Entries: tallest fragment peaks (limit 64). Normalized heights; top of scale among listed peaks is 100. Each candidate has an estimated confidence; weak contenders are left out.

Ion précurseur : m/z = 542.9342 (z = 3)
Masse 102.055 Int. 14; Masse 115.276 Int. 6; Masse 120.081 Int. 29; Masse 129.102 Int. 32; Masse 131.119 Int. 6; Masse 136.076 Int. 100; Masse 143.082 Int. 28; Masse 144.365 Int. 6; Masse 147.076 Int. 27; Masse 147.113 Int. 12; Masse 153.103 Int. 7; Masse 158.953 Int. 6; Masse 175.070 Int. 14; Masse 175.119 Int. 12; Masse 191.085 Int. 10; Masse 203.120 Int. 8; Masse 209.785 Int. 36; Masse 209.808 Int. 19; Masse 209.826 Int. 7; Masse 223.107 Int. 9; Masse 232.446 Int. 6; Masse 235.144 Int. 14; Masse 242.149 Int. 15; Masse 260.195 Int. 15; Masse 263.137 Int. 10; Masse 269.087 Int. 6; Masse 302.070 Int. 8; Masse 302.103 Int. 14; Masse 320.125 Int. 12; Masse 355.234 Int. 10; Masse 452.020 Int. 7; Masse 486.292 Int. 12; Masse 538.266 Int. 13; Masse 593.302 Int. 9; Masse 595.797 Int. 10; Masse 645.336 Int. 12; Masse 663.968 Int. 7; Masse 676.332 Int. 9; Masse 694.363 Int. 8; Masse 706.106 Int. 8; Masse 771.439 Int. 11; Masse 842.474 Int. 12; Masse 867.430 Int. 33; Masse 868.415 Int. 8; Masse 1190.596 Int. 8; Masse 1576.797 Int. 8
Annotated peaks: 102.055 = Imm-E | 129.102 = y1-H2O+ | 136.076 = Imm-Y | 147.076 = a2+ | 147.113 = y1+ | 175.070 = b2+ | 260.195 = y2+ | 320.125 = b3-H2O+ | 486.292 = y4+ | 595.797 = y10++ | 645.336 = y11++ | 1190.596 = y10+
Leading candidate: SSYVMATTHYPELK
Reliability: 90%
PTMs: none; Chemical formula: C73H111N17O23S; Mass error: +3.0 ppm; Matched intensity: 40%; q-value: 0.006

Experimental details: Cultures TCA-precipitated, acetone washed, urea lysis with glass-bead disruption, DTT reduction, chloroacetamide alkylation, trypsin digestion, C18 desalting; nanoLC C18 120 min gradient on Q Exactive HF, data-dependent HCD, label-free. Recorded for this sample: organism: Liquorilactobacillus hordei; strain: TMW 1.1822; material: whole culture cells; treatment: none (single culture); time: 10 hour; medium: water kefir medium. Proteolysis: trypsin. Acquisition: HCD on Q Exactive HF.